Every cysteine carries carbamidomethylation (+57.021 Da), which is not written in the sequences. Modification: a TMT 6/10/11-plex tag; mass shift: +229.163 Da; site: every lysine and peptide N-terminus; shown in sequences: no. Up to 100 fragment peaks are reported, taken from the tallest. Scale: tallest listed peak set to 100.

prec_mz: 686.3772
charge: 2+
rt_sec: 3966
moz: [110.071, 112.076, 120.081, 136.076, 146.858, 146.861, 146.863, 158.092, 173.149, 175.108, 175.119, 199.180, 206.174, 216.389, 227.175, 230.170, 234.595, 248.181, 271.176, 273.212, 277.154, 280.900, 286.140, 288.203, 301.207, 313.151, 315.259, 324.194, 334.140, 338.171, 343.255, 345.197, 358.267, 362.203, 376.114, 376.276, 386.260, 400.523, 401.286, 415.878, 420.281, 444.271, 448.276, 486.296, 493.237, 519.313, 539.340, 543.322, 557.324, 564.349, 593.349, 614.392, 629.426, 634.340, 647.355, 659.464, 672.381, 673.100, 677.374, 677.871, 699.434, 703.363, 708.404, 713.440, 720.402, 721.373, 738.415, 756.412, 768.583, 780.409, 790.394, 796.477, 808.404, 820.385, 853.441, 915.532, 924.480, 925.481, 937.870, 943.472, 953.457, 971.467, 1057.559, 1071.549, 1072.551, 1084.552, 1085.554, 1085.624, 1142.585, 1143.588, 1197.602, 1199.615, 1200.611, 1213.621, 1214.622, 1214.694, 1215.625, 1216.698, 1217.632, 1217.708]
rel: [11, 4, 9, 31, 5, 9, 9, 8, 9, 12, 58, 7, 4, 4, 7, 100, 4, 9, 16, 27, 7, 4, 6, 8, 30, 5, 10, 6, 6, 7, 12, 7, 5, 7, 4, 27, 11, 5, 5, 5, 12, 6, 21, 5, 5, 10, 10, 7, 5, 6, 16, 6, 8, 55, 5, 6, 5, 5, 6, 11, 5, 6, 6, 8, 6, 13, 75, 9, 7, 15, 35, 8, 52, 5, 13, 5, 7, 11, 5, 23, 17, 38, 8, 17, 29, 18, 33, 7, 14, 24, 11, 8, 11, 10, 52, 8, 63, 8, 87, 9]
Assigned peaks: 175.12 y1 +R, 288.20 y2 +L, 401.29 y3 +L, 564.35 y4 +Y, 738.42 y6 +SS, 853.44 y7 +D, 924.48 y8 +A, 1071.55 y9 +F, 301.21 b1 +A, 448.28 b2 +F, 519.31 b3 +A, 634.34 b4 +D, 721.37 b5 +S, 808.40 b6 +S, 971.47 b7 +Y, 1084.55 b8 +L, 158.09 y1-NH3, 271.18 y2-NH3, 720.40 y6-H2O, 703.36 b5-H2O, 790.39 b6-H2O, 953.46 b7-H2O, 273.21 a1, 420.28 a2, 780.41 a6, 943.47 a7, 677.37 precursor-H2O++, 677.87 precursor-NH3++, 199.18 internal-LL-CO, 227.18 internal-LL, 277.15 internal-YL, 334.14 internal-FAD, 120.08 immonium F, 136.08 immonium Y, 230.17 tag ion
Proposed peptide: AFADSSYLLR (prob. 99%)
Calculated mass: 1370.7397 Da; Matched intensity: 51%; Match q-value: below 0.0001; Order taken from the database: none

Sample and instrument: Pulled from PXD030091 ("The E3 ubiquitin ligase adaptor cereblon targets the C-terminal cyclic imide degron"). The study's record names Homo sapiens and Bos taurus. Experimental condition: strain: HEK293T; material: cells. Proteins were cut into peptides with trypsin. The instrument was Orbitrap Fusion Lumos, and the fragmentation method was HCD.